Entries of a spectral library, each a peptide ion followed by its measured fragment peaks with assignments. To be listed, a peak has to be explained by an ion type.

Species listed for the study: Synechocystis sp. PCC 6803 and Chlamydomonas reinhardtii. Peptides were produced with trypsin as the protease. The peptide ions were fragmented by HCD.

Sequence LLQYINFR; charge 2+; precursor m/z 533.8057
120.081   15 imm F
136.076   10 imm Y
175.119   13 y1
199.180   62 a2
227.175   17 b2
242.149   8 int. LQ
322.184   9 y2
419.201   11 y3-NH3
436.230   23 y3
549.313   35 y4
712.376   78 y5
823.412   23 y6-NH3
840.434   100 y6
953.523   27 y7
Confidence: 99%

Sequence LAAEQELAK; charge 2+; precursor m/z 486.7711
157.133   67 a2
185.128   46 b2
331.235   15 y3
458.186   14 int. AEQE
460.276   15 y4
588.337   13 y5
642.307   14 b6
717.376   34 y6
788.411   100 y7
859.450   61 y8
Confidence: 99%

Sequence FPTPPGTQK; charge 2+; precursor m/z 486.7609
120.081   28 imm F
129.102   8 y1-H2O
147.112   6 y1
171.113   20 int. PT-CO
181.097   7 int. PT-H2O
199.108   15 int. PT
217.134   28 a2
245.128   20 b2
314.177   46 y6 2+
355.693   6 y7-H2O 2+
530.290   24 y5
609.337   12 y6-H2O
627.345   100 y6
728.392   24 y7
Confidence: 99%

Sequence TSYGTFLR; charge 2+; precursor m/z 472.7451
120.081   47 imm F
136.075   90 imm Y
161.092   61 a2
175.119   37 y1
189.086   16 b2
593.340   100 y5
756.399   91 y6
843.434   31 y7
Confidence: 90%